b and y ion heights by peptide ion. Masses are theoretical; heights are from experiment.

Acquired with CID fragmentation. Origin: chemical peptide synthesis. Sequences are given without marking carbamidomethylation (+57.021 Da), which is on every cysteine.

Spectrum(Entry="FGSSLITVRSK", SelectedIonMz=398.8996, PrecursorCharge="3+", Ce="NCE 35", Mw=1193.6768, x=np.array([147.113, 195.627, 205.097, 234.145, 245.161, 292.129, 295.685, 352.227, 379.161, 390.246, 408.769, 452.285, 481.277, 489.314, 492.245, 495.801, 524.311, 524.793, 590.362, 605.329, 703.446, 706.377, 805.445, 816.530]), height=np.array([1, 1, 9, 1, 1, 1, 6, 4, 1, 2, 3, 7, 1, 3, 10, 65, 100, 100, 10, 1, 1, 1, 1, 1]), annotation=["y1", "y3++", "b2", "y2", "y4++", "b3", "y5++", "y6++", "b4", "y3", "y7++", "y8++", "b9++", "y4", "b5", "y9++", "y10++", "b10++", "y5", "b6", "y6", "b7", "b8", "y7"])

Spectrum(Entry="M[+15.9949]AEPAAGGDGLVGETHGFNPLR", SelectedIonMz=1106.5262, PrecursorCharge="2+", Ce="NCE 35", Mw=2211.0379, x=np.array([348.122, 385.256, 445.175, 499.299, 516.212, 587.249, 613.817, 644.271, 646.367, 670.359, 698.870, 701.292, 703.389, 755.336, 756.384, 784.894, 813.405, 816.319, 840.448, 857.380, 873.341, 884.442, 932.969, 941.495, 962.928, 986.425, 997.490, 1070.538, 1085.493, 1127.559, 1142.515, 1226.628, 1271.557, 1339.712, 1372.605, 1396.733, 1509.664, 1511.760, 1566.685, 1568.782, 1625.803, 1696.840, 1713.754, 1767.877, 1827.797, 1864.930, 1924.849]), height=np.array([1, 3, 1, 5, 2, 4, 1, 2, 2, 1, 3, 1, 17, 1, 1, 1, 3, 9, 11, 1, 1, 2, 100, 17, 1, 5, 8, 6, 10, 32, 1, 14, 3, 2, 2, 37, 8, 3, 1, 6, 15, 7, 3, 1, 3, 7, 1]), annotation=["b3", "y3", "b4", "y4", "b5", "b6", "y11++", "b7", "y5", "y12++", "y13++", "b8", "y6", "b16++", "y14++", "y15++", "y16++", "b9", "y7", "b18++", "b10", "y18++", "y19++", "y8", "b20++", "b11", "y20++", "y9", "b12", "y10", "b13", "y11", "b14", "y12", "b15", "y13", "b16", "y14", "b17", "y15", "y16", "y17", "b18", "y18", "b19", "y19", "b20"])

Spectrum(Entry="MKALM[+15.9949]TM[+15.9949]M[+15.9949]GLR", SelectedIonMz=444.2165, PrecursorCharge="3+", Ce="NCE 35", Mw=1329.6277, x=np.array([166.094, 173.116, 175.119, 246.634, 260.143, 288.203, 296.153, 320.151, 331.180, 345.224, 370.675, 420.195, 444.193, 444.264, 492.260, 493.713, 500.735, 522.223, 536.253, 591.299, 600.301, 639.295, 692.347, 740.343, 839.382, 887.378, 986.418, 1000.462, 1071.500]), height=np.array([2, 13, 13, 7, 27, 9, 19, 12, 14, 73, 70, 25, 2, 2, 58, 22, 18, 2, 88, 49, 100, 12, 6, 21, 2, 3, 1, 1, 1]), annotation=["b3++", "y3++", "y1", "y4++", "b2", "y2", "b5++", "y5++", "b3", "y3", "y6++", "b7++", "y7++", "b4", "y4", "b8++", "y8++", "b9++", "y9++", "b5", "y10++", "y5", "b6", "y6", "b7", "y7", "b8", "y8", "y9"])

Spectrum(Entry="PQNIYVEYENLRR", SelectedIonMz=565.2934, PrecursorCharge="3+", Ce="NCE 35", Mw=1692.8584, x=np.array([166.114, 175.119, 226.119, 279.677, 331.220, 340.162, 344.198, 425.730, 444.304, 453.246, 490.251, 539.786, 558.347, 616.309, 621.317, 677.859, 687.390, 715.377, 734.881, 760.381, 798.910, 844.420, 850.453, 979.496, 1007.483, 1078.564, 1136.526, 1241.627, 1250.569, 1354.711]), height=np.array([1, 1, 6, 2, 1, 4, 1, 11, 1, 2, 2, 5, 1, 1, 13, 13, 1, 1, 100, 2, 30, 2, 1, 1, 1, 1, 1, 1, 1, 1]), annotation=["y2++", "y1", "b2", "y4++", "y2", "b3", "y5++", "y6++", "y3", "b4", "y7++", "y8++", "y4", "b5", "y9++", "y10++", "y5", "b6", "y11++", "b12++", "y12++", "b7", "y6", "y7", "b8", "y8", "b9", "y9", "b10", "y10"])

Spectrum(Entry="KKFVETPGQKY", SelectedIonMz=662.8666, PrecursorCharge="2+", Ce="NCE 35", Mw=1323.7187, x=np.array([257.197, 310.176, 347.182, 367.216, 404.266, 415.742, 438.235, 444.253, 461.237, 495.256, 503.334, 508.282, 534.772, 572.330, 592.309, 598.819, 632.377, 693.357, 733.424, 822.399, 830.477, 887.499, 921.468, 1015.557, 1068.536, 1143.652, 1196.631]), height=np.array([15, 19, 1, 1, 8, 1, 2, 1, 1, 9, 20, 13, 1, 87, 64, 100, 46, 44, 55, 24, 3, 17, 26, 77, 71, 1, 17]), annotation=["b2", "y2", "y6++", "b6++", "b3", "b7++", "y3", "b8++", "y8++", "y4", "b4", "b9++", "y9++", "b10++", "y5", "y10++", "b5", "y6", "b6", "y7", "b7", "b8", "y8", "b9", "y9", "b10", "y10"])

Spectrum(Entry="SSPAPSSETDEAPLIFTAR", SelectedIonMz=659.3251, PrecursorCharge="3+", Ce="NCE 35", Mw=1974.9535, x=np.array([246.156, 272.124, 304.182, 343.161, 347.204, 409.250, 440.214, 444.769, 494.272, 509.290, 607.356, 614.278, 617.327, 681.849, 720.440, 725.365, 743.321, 768.881, 817.407, 817.493, 844.368, 852.926, 888.530, 901.452, 959.395, 1017.573, 1088.438, 1132.600, 1159.475, 1256.528, 1369.612, 1482.696]), height=np.array([3, 1, 2, 13, 9, 71, 2, 7, 53, 1, 39, 4, 8, 1, 11, 2, 4, 4, 100, 100, 5, 1, 9, 40, 2, 2, 5, 1, 26, 1, 3, 1]), annotation=["y2", "b3", "y5++", "b4", "y3", "y7++", "b5", "y8++", "y4", "y9++", "y5", "b7", "y11++", "y12++", "y6", "y13++", "b8", "y14++", "y15++", "y7", "b9", "y16++", "y8", "y17++", "b10", "y9", "b11", "y10", "b12", "b13", "b14", "b15"])